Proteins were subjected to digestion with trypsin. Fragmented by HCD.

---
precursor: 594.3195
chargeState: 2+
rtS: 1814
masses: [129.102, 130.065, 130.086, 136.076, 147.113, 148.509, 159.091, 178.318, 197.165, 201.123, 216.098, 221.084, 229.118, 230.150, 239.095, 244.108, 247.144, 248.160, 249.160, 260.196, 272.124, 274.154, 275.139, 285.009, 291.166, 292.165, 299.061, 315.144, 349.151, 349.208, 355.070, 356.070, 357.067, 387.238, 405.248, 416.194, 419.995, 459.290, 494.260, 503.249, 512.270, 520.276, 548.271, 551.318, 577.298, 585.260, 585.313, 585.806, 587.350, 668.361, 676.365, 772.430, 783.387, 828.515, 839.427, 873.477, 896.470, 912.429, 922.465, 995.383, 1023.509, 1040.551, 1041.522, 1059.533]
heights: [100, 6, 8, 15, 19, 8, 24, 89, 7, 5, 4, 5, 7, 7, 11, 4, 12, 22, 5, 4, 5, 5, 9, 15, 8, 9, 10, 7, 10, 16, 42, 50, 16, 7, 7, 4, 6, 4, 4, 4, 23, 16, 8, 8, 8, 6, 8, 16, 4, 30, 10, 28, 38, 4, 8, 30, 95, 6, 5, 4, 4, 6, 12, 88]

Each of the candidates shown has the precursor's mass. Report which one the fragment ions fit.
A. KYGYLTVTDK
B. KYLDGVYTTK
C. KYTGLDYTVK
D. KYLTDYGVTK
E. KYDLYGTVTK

B, which is KYLDGVYTTK. Matched b and y fragment ions: 5 for A, 15 for B, 5 for C, 8 for D and 8 for E.

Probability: 99%
Assigned peaks:
129.102,y1-H2O
896.470,y8
1059.533,y9
783.387,y7
668.361,y6
512.270,y4
248.160,y2
147.113,y1
349.208,y3
585.806,precursor-NH3²⁺
520.276,b4
136.076,immonium Y
1041.522,b9
676.365,b6
275.139,b2-NH3
292.165,b2
130.086,y1-NH3
585.313,precursor-H2O²⁺
577.298,b5
839.427,b7
405.248,b3
230.150,y2-H2O
229.118,int(LD)
387.238,b3-H2O
274.154,b2-H2O
922.465,b8-H2O
201.123,int(LD-CO)
272.124,int(DGV)
1023.509,b9-H2O
494.260,y4-H2O
503.249,b4-NH3